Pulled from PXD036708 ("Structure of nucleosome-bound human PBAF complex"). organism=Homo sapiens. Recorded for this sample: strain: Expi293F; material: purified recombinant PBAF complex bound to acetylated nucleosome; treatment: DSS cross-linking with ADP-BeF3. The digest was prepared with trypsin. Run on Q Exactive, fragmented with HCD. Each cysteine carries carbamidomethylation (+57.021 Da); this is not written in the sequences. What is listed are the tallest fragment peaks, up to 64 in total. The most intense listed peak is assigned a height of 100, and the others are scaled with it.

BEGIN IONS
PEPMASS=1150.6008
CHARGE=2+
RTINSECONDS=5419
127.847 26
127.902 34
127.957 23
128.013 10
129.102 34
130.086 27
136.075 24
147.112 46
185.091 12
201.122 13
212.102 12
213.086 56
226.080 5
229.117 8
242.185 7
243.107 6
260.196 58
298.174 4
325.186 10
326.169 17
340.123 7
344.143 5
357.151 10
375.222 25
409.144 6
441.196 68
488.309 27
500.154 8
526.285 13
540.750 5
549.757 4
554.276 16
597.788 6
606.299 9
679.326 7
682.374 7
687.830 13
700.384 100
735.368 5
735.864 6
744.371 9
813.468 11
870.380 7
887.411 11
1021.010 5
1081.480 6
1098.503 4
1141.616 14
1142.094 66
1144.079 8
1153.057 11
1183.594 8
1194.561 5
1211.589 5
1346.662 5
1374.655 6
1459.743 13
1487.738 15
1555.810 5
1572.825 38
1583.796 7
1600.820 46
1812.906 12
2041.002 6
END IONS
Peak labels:
  129.102 y1-H2O
  130.086 y1-NH3
  136.075 imm Y
  147.112 y1
  185.091 PD-CO internal
  201.122 DI-CO internal
  212.102 PN internal
  213.086 PD internal
  226.080 b2-NH3
  229.117 DI internal
  242.185 y2-H2O
  243.107 b2
  260.196 y2
  325.186 PNI internal
  326.169 IPD internal
  340.123 b3-NH3
  344.143 DID internal
  357.151 b3
  375.222 y3
  441.196 PDID internal
  488.309 y4
  500.154 b4-NH3
  540.750 b9-H2O++
  549.757 b9++
  554.276 PDIDL internal
  597.788 b10-NH3++
  606.299 b10++
  682.374 y6-H2O
  687.830 b11++
  700.384 y6
  735.368 b12-H2O++
  735.864 b12-NH3++
  744.371 b12++
  813.468 y7
  870.380 b7-NH3
  887.411 b7
  1021.010 b17++
  1081.480 b9-NH3
  1098.503 b9
  1142.094 precursor-NH3++
  1183.594 a10
  1194.561 b10-NH3
  1211.589 b10
  1346.662 a11
  1374.655 b11
  1459.743 a12
  1487.738 b12
  1572.825 a13
  1583.796 b13-NH3
  1600.820 b13
  1812.906 b15
  2041.002 b17
Best match: QNNCLTRPNIYLIPDIDLK (confidence 99%)
PTMs: only the fixed ones; Calculated mass: 2299.1995 Da; Error: -5.4 ppm; Bonds covered: 12 of 18; Protein: SWI/SNF complex subunit SMARCC1 (SMARCC1, Q92922); Species: Homo sapiens; Precursor neutral mass: 2299.187 Da; Specificity: one end was not made by the enzyme; Stretches of unproven order: Q1-N2, C4-R7, P8-N9, P14-D15